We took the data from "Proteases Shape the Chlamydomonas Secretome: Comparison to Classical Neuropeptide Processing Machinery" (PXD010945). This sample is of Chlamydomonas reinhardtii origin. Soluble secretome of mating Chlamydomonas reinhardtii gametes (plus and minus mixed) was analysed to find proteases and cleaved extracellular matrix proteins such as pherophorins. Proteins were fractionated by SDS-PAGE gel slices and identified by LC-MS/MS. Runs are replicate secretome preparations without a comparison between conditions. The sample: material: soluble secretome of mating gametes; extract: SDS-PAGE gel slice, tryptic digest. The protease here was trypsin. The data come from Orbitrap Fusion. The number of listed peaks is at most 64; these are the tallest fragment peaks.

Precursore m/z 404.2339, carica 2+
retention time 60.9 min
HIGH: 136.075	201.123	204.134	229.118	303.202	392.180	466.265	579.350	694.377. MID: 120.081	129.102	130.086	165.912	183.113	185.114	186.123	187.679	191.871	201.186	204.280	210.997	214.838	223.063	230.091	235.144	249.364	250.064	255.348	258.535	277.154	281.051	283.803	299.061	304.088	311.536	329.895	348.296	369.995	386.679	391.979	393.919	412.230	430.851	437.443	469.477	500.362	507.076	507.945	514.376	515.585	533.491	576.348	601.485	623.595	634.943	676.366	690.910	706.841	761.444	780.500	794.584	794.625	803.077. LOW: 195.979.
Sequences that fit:
1. IDLYVGK [0.99]
Mods: none | Precursor mass error: -0.7 ppm | Matched intensity: 42% | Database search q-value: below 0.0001 | Precursor neutral mass: 806.453 Da | Order not shown by the fragments: G6-K7
Annotation: 129.102: y1-H2O, 130.086: y1-NH3, 136.075: imm. Y, 186.123: y2-H2O, 201.123: a2, 204.134: y2, 229.118: b2, 303.202: y3, 392.180: DLY internal, 466.265: y4, 579.350: y5, 676.366: y6-H2O, 694.377: y6